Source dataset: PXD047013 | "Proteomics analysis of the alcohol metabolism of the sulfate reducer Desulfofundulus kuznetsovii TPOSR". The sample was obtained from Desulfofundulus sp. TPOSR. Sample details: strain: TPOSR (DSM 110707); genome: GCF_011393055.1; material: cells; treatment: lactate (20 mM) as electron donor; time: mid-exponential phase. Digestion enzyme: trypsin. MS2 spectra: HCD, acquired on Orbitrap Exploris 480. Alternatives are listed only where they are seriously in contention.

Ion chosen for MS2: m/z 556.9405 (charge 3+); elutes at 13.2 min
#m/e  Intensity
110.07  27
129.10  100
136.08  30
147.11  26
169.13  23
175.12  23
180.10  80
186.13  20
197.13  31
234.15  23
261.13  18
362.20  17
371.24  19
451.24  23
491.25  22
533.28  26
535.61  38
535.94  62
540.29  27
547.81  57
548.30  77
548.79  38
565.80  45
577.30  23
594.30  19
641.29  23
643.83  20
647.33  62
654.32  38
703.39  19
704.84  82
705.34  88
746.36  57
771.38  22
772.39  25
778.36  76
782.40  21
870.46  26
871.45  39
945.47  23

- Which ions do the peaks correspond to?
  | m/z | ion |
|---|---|
| 129.10 | y1-H2O |
| 705.34 | y11²⁺ isotope |
| 704.84 | y11²⁺ |
| 778.36 | y12²⁺ |
| 647.33 | y10²⁺ |
| 746.36 | y12-CH4SO²⁺ |
| 565.80 | y9²⁺ |
| 654.32 | y5 |
| 197.13 | b2-CH4SO |
| 136.08 | Imm-Y |
| 147.11 | y1 |
| 945.47 | y7 |
| 234.15 | y2 |
| 491.25 | y4 |
| 782.40 | y6 |
| 261.13 | b2 |
| 362.20 | y3 |

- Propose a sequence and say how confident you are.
  LM[+15.9949]DYGKYKYEQSK, probability 0.99